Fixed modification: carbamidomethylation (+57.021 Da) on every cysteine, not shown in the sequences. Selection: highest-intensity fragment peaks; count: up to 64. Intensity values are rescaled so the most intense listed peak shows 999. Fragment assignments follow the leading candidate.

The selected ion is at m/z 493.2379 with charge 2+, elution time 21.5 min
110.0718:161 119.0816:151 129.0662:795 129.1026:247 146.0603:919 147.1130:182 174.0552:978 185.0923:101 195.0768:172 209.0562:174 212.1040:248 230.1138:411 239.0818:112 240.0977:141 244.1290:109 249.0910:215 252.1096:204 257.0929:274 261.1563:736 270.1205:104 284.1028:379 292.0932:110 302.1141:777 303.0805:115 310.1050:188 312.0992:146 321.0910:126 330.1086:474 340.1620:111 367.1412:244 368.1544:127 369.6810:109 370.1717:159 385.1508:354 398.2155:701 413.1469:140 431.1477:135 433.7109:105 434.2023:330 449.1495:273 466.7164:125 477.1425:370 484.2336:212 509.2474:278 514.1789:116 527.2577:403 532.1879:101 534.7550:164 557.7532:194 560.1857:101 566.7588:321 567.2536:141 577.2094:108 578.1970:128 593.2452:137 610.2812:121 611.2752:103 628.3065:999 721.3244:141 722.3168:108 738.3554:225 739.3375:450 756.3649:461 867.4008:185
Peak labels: 147.11 (y1 +K), 261.16 (y2 +N), 398.22 (y3 +H), 527.26 (y4 +E), 628.31 (y5 +T), 756.36 (y6 +Q), 230.11 (b2 +TQ), 129.10 (y1-H2O), 244.13 (y2-NH3), 509.25 (y4-H2O), 611.28 (y5-NH3), 738.36 (y6-H2O), 739.34 (y6-NH3), 369.68 (y6-H2O^2), 370.17 (y6-NH3^2), 867.40 (y7-NH3), 433.71 (y7-H2O^2), 434.20 (y7-NH3^2), 212.10 (b2-H2O), 340.16 (b3-H2O), 484.23 (prec-H2O^2), 368.15 (int. TEH), 110.07 (imm H)
Potential peptides:
* TQQTEHNK: 0.99
Modified residues: none | Molecular formula: C39H64N14O16 | Error: -1.2 ppm | Cleavages seen: 6 of 7 | Source protein: ATP-dependent RNA helicase SUPV3L1, mitochondrial (SUPV3L1, Q8IYB8) | Residues: 757-764 | Organism: Homo sapiens | Stretches of unproven order: T1-Q2

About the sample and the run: The material is from Homo sapiens. How were the ions fragmented? By HCD.